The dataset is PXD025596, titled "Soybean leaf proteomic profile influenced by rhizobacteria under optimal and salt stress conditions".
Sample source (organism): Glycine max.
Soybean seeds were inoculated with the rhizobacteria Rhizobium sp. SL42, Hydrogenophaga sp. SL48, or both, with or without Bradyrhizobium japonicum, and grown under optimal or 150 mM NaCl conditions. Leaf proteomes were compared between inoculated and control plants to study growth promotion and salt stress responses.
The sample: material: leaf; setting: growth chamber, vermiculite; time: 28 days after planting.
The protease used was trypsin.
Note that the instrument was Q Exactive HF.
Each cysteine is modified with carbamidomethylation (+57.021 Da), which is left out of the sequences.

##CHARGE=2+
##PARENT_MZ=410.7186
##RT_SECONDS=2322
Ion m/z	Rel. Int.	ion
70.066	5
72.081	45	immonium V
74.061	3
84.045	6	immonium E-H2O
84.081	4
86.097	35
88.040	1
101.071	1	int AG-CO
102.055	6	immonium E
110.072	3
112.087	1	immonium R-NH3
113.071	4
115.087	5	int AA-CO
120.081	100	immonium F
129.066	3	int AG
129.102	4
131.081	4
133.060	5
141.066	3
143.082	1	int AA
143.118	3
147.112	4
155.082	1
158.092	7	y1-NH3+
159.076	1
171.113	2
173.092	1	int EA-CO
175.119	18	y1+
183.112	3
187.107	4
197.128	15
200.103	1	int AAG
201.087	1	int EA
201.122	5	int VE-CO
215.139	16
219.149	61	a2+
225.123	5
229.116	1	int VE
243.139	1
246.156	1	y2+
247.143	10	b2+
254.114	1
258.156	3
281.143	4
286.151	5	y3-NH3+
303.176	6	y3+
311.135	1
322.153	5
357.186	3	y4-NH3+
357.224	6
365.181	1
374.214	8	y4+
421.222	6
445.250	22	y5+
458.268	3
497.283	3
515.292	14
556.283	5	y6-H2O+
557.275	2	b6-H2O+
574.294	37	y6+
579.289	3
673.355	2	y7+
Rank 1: FVEAAGAR
Confidence: 0.99
Other candidates: n/a
Theoretical neutral mass: 819.4239 Da
Intensity explained: 67%
Bond coverage: 7 of 7
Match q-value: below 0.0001
Protein: folate gamma-glutamyl hydrolase (LOC100796947, I1M2Y6)
Location: 85-92
Taxon: Glycine max
Precursor neutral mass: 819.423 Da